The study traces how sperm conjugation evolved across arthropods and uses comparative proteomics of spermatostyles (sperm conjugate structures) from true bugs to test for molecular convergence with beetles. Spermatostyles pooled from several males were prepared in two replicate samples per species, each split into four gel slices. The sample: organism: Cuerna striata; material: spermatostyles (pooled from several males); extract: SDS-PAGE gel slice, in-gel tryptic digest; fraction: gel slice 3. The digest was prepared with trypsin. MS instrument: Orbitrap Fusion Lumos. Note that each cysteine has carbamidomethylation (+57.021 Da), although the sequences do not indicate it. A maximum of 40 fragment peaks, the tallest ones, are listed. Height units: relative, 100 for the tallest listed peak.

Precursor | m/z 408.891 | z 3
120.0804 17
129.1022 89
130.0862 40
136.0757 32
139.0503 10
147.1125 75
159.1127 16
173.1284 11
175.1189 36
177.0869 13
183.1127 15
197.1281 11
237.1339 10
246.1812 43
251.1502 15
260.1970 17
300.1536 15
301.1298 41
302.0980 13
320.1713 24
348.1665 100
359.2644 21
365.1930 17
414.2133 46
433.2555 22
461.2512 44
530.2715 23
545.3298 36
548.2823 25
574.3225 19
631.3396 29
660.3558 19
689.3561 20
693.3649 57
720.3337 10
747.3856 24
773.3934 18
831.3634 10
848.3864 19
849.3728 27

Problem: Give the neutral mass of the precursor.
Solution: (m/z − 1.00728) × 3 = 1223.651 Da.

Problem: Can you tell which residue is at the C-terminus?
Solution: Residue: lysine (K).

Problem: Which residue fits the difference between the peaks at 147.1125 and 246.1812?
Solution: The spacing comes out at 99.0687. That corresponds to valine (V), residue mass 99.0684.

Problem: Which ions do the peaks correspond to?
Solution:
- 147.1125: y1 +K
- 246.1812: y2 +V
- 359.2644: y3 +I
- 545.3298: y5 +GE
- 660.3558: y6 +N(deam)
- 747.3856: y7 +S
- 365.1930: b3 +QVH
- 129.1022: y1-18
- 130.0862: y1-17
- 348.1665: b3-17
- 461.2512: b4-17
- 548.2823: b5-17
- 720.3337: b7-17
- 848.3864: b8-18
- 849.3728: b8-17
- 237.1339: VH internal
- 251.1502: HL internal
- 300.1536: GEI internal
- 302.0980: N(deam)GE internal

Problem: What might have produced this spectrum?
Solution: QVHLSN(deam)GEIVK [secure, 99%]

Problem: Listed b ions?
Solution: b3.

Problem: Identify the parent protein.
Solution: Rieske domain-containing protein (g.28193, A0A1B6G241, Cuerna arida), residues 250 to 260; the same sequence is also encoded elsewhere (other genes: 2).

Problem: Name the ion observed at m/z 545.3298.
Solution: The peak at m/z 545.3298 is y5: the last 5 residues (GEIVK), charge 1+.

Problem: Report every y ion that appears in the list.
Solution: y1, y2, y3, y5, y6 and y7.